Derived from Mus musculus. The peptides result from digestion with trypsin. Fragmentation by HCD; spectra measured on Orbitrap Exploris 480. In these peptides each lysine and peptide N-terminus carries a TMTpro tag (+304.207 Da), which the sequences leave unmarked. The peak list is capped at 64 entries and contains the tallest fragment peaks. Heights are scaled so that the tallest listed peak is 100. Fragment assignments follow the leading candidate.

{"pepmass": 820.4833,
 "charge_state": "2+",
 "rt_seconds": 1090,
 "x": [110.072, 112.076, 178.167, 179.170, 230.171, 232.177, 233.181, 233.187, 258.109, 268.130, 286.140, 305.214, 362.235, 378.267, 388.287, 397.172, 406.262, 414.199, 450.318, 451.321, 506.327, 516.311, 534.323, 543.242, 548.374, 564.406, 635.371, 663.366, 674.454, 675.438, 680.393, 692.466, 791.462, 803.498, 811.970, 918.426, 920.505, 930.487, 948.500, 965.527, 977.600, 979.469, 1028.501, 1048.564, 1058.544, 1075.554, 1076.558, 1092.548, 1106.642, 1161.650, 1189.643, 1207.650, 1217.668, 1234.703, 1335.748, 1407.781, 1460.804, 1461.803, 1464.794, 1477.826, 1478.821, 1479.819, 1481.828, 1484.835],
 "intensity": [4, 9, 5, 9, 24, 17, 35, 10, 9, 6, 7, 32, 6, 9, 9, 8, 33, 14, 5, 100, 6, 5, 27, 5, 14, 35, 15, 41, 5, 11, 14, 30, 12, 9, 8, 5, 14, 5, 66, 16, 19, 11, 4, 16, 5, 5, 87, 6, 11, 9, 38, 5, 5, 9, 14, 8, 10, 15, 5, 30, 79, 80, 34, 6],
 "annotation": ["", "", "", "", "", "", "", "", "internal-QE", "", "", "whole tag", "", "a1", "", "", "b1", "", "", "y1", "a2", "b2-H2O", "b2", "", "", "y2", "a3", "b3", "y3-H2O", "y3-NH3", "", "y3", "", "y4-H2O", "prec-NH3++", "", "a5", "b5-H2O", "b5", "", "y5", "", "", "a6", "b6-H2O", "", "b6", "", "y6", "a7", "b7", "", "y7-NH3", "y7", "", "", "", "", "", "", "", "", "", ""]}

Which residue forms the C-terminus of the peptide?
Lysine (K).

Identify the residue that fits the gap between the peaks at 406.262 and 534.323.
With a residue mass of 128.059, glutamine (Q) matches the gap of 128.061.

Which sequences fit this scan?
#1 TQEREQIK (confidence 90%)

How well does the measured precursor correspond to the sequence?
By calculation the m/z is 820.4848, which means an error of -1.8 ppm.

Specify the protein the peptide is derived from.
Keratin, type II cytoskeletal 79 (Krt79, Q8VED5), residues 137 to 144; the same sequence is also encoded elsewhere (other genes: 1).

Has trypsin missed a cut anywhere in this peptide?
1 (after R4).